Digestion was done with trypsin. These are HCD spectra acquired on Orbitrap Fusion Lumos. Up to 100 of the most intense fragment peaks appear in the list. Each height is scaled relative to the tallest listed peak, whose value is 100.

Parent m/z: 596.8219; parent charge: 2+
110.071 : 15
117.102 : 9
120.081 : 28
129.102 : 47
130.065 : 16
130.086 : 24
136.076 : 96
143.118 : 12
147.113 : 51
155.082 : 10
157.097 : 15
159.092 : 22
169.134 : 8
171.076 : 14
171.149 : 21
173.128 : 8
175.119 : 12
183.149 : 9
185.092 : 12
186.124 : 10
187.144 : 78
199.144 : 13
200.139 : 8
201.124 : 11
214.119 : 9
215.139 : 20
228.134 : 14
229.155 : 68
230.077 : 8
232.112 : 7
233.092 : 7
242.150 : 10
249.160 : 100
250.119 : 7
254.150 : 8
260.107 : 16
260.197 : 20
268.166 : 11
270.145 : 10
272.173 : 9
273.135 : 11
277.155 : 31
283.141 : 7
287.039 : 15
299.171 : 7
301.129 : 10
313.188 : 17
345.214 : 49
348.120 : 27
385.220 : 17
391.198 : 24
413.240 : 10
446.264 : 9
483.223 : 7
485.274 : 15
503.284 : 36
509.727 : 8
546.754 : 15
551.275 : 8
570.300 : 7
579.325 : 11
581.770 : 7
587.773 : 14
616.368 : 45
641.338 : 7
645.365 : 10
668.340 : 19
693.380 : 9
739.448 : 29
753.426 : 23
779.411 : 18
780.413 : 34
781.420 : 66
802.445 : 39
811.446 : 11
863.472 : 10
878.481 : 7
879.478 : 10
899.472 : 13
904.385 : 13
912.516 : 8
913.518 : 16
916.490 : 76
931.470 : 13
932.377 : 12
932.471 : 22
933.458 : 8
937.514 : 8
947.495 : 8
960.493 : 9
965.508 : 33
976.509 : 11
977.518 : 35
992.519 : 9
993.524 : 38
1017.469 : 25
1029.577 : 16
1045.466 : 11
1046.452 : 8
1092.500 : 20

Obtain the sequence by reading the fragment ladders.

A neutral mass of 1191.629 Da follows from the precursor at m/z 596.8219 with charge 2+.

From the C-terminus, the y series, with water plus one proton (19.018) as its origin:
y1 147.113: +128.095 = K
y3 345.214: +198.101 = a mass that would fit P + T
y4 446.264: +101.050 = T
y5 503.284: +57.020 = G
y6 616.368: +113.084 = L/I
y7 802.445: +186.077 = W
y8 916.490: +114.045 = N
y9 1029.577: +113.087 = L/I
Gap from the last y ion to MH+: 163.06 = Y

Stepping through the b ions from the N-terminus, beginning from a proton (1.007):
b2 277.155: +276.148 = a mass that would fit L/I + Y
b3 391.198: +114.043 = N

Reading, N- to C-terminus: YLNWLGT<gap 198.101>K (unresolved stretches are given as masses). Each L may be isoleucine.

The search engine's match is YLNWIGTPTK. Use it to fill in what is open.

198.101: PT, 198.100 by calculation
Total: 1191.629 Da calculated, 1191.629 Da from the precursor.

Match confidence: near certain
Assignments:
| m/z | ion |
|---|---|
| 147.113 | y1 |
| 345.214 | y3 |
| 446.264 | y4 |
| 503.284 | y5 |
| 616.368 | y6 |
| 802.445 | y7 |
| 916.490 | y8 |
| 1029.577 | y9 |
| 277.155 | b2 |
| 391.198 | b3 |
| 129.102 | y1-18 |
| 130.086 | y1-17 |
| 485.274 | y5-18 |
| 899.472 | y8-17 |
| 249.160 | a2 |
| 136.076 | immonium Y |
| 159.092 | immonium W |